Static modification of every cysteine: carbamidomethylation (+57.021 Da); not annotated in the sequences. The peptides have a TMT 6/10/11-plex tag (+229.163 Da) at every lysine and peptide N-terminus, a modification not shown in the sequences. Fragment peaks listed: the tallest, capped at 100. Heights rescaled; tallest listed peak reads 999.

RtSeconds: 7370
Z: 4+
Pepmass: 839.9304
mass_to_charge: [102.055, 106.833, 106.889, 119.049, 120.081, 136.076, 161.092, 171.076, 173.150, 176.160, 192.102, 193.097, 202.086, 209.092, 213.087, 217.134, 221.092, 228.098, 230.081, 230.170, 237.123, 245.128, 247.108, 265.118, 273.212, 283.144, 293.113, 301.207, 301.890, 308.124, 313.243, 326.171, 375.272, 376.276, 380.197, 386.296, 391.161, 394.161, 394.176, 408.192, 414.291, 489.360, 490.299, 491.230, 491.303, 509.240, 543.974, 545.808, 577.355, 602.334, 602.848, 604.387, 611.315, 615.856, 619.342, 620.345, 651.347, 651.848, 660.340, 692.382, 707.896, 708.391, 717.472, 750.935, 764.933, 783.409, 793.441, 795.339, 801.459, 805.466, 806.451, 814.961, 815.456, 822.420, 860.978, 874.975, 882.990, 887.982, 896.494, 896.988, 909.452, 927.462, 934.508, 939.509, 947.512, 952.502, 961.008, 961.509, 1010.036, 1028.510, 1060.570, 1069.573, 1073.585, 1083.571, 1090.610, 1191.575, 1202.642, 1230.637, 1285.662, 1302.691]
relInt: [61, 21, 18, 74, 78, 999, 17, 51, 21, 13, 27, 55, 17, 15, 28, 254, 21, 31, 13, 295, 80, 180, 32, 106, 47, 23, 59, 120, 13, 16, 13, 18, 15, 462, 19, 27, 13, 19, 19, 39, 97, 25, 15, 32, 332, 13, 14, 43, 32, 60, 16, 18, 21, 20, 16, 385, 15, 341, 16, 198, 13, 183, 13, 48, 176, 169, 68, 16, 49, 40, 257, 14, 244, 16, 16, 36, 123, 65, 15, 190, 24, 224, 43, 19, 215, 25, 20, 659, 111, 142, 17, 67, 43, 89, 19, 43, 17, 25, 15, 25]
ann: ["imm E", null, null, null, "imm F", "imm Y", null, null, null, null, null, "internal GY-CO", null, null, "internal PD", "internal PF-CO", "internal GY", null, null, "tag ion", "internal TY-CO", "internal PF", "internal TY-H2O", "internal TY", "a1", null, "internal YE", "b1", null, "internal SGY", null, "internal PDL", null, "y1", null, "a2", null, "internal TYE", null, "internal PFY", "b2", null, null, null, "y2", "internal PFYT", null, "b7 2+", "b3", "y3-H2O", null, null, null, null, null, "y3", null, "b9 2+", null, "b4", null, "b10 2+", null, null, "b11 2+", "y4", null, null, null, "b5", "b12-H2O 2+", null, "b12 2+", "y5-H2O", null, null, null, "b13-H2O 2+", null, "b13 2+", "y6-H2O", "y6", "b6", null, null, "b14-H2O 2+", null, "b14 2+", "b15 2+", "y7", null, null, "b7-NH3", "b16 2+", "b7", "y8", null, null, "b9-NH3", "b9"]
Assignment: AIYDIERPDLITYEPFYTSGYEDK
Chance of being right: 99%
Other candidates: none found
Modified residues: only the fixed ones
Formula: C150[13C]8H232N30[15N]2O48
Precursor error: +0.6 ppm
Share of listed intensity explained: 84%
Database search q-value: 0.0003
Taxon: Mus musculus
Observed mass: 3355.692 Da
Residues whose order the peaks leave open: P8-D9, S19-G20

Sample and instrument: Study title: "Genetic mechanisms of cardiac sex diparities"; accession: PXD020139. Source species: Mus musculus. Recorded for this sample: material: heart; mixed conditions: sexes and strains or genotypes in one TMT set; fraction: 3. Digestion was done with trypsin. Data were collected with HCD fragmentation on Q Exactive HF.